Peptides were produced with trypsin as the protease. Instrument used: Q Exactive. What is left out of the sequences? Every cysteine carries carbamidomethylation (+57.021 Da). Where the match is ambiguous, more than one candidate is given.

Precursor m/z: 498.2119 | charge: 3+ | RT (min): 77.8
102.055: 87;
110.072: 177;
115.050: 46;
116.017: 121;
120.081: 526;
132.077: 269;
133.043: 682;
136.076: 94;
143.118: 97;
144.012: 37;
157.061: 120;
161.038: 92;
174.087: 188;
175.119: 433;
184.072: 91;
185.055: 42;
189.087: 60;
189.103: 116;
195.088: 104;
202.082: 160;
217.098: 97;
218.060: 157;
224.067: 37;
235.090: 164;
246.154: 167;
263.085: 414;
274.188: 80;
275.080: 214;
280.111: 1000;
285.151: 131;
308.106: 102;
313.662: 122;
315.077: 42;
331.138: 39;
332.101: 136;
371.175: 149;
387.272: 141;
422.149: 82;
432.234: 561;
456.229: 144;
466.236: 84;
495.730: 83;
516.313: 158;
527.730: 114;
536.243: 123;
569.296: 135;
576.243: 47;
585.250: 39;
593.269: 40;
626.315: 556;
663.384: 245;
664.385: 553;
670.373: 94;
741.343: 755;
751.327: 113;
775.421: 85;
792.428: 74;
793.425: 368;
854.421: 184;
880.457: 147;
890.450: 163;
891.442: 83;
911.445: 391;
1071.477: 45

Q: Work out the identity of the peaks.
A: a(2) 280.111, y(6) 741.343, a(1) 133.043, y(3) 432.234, y(5) 626.315, imm. F 120.081, y(1) 175.119, y(8) 911.445, internal-NC 275.080, y(7) 854.421, imm. H 110.072, y(2) 246.154, internal-CG 218.060, y(6)²⁺ 371.175, y(8)²⁺ 456.229, internal-NCG 332.101, y(4) 569.296, y(4)²⁺ 285.151, y(9)²⁺ 536.243, y(5)²⁺ 313.662, y(9)-NH3²⁺ 527.730, internal-GH 195.088, b(2) 308.106, b(3) 422.149, y(9) 1071.477, y(10)²⁺ 593.269

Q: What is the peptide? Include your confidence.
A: CFNCGIDGHWAR
Confidence: secure
Not ruled out: none in contention